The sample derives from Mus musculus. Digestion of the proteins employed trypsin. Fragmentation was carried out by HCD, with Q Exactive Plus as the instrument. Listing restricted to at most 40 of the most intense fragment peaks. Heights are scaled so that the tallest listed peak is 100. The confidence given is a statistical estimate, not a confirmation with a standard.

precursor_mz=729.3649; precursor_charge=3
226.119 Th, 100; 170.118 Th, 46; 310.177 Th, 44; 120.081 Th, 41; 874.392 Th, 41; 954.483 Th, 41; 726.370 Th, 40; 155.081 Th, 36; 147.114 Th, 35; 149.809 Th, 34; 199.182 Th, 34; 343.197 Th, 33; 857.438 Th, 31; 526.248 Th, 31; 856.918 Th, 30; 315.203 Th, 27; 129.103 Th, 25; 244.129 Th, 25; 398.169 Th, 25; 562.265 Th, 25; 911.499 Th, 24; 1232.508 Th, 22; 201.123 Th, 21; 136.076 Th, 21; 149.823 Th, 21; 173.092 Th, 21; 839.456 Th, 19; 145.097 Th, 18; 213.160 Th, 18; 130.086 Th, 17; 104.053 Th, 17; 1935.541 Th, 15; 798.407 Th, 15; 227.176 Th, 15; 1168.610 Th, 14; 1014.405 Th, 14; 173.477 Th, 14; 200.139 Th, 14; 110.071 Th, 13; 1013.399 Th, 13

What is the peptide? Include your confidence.
ATAVMPDGQFK[+86.0368]DISLSEYK, very likely, 90%

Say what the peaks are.
226.119 = b3-H2O, 310.177 = y2, 120.081 = F immonium, 954.483 = y8, 726.370 = y6, 155.081 = b2-H2O, 147.114 = y1, 343.197 = b4, 526.248 = y4, 856.918 = y14²⁺, 315.203 = a4, 129.103 = y1-H2O, 244.129 = b3, 398.169 = int(PDGQ), 201.123 = int(IS), 136.076 = Y immonium, 173.092 = b2, 839.456 = y7, 145.097 = a2, 130.086 = y1-NH3, 104.053 = M immonium, 1168.610 = y9